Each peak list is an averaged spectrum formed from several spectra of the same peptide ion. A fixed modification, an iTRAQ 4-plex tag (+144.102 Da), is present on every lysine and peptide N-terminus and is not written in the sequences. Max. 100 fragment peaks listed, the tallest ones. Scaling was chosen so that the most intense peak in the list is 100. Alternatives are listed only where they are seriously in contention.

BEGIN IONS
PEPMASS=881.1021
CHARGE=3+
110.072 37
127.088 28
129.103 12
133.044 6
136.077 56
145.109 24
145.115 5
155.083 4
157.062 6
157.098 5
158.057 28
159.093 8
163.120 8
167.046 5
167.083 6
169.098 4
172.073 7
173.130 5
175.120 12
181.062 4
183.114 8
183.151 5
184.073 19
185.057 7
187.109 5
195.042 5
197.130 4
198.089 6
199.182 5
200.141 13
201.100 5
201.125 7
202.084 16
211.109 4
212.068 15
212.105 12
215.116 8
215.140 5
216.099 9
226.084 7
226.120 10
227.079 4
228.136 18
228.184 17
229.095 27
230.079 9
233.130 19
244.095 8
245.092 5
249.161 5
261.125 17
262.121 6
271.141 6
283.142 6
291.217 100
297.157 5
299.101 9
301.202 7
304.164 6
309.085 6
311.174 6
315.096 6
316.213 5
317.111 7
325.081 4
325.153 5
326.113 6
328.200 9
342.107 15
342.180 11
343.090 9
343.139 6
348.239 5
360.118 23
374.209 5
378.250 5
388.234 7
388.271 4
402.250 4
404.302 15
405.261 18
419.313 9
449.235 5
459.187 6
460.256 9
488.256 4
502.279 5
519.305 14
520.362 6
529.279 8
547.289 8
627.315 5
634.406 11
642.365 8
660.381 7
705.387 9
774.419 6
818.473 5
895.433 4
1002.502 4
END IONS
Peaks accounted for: y1 at 291.217, y2 at 405.261, y3 at 519.305, y4 at 705.387, y5 at 818.473, b3 at 460.256, b4 at 547.289, b5 at 660.381, b6 at 774.419, b8 at 1002.502, y2-NH3 at 388.234, y3-NH3 at 502.279, b4-H2O at 529.279, b5-H2O at 642.365, internal LNN at 342.180, internal NNN at 343.139, immonium W at 159.093, intact tag at 145.109
Best candidate: ESVSLNNNIMDNNSFLWNNK
Confidence: 0.99
Modifications: only the fixed ones
Formula: C108[13C]6H177N31[15N]2O37S
Monoisotopic mass: 2640.2846 Da
Intensity explained: 25%
Bonds covered: 10 of 19

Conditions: Source organism: Plasmodium falciparum. The fragmentation method was HCD.